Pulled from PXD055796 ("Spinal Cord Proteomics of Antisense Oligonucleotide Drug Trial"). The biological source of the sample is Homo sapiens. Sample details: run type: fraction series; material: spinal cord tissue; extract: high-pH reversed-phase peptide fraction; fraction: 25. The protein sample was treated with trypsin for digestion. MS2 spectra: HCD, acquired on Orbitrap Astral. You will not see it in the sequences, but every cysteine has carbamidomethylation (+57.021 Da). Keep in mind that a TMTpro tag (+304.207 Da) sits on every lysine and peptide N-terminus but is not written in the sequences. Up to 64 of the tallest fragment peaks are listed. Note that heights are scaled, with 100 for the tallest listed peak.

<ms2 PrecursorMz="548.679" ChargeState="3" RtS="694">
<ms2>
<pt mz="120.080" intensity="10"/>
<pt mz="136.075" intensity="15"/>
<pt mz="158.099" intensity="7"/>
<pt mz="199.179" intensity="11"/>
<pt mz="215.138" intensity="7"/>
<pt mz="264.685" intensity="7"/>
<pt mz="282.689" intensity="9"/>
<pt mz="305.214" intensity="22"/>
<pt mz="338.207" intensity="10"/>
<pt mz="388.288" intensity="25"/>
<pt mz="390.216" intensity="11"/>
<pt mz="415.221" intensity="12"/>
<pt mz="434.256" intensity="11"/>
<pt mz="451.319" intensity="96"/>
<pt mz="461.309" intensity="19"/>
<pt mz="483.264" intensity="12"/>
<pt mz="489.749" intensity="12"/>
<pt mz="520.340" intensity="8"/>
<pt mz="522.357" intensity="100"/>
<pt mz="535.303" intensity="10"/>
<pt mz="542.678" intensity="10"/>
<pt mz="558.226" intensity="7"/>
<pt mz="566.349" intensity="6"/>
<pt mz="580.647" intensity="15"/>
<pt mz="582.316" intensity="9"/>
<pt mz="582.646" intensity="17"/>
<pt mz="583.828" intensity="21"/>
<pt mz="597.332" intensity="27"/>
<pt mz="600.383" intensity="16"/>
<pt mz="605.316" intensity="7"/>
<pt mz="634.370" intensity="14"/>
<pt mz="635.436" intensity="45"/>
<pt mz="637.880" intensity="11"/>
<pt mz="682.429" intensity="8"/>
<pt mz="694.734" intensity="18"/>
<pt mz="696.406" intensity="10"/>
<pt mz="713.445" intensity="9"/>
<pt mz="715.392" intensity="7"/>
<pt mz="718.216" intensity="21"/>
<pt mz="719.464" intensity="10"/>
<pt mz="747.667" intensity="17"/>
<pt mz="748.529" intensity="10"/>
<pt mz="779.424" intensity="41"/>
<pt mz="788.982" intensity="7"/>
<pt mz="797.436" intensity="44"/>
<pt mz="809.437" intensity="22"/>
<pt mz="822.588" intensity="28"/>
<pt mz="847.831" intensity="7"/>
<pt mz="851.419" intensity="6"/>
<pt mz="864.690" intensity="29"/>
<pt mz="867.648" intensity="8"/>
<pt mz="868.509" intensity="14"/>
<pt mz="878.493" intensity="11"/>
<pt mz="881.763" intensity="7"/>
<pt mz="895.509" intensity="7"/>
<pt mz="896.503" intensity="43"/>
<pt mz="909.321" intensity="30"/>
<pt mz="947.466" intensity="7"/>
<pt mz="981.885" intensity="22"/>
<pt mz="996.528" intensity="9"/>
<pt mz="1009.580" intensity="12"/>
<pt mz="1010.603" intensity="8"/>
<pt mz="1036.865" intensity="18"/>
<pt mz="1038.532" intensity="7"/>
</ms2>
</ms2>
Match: EYLSVIIAK
Confidence: 99%
Chemical formula: C65[13C]14H132N12[15N]4O20
Explained intensity: 43%
Cleavages seen: 6 of 8
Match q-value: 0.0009
Protein's organism: Homo sapiens
Precursor neutral mass: 1643.015 Da
Fragment annotation:
136.075  immonium Y
305.214  cleaved tag
434.256  b1
451.319  y1
522.357  y2
542.678  parent-H2O³⁺
635.436  y3
748.529  y4
779.424  b4-H2O
797.436  b4
868.509  a5
878.493  b5-H2O
896.503  b5
1009.580  b6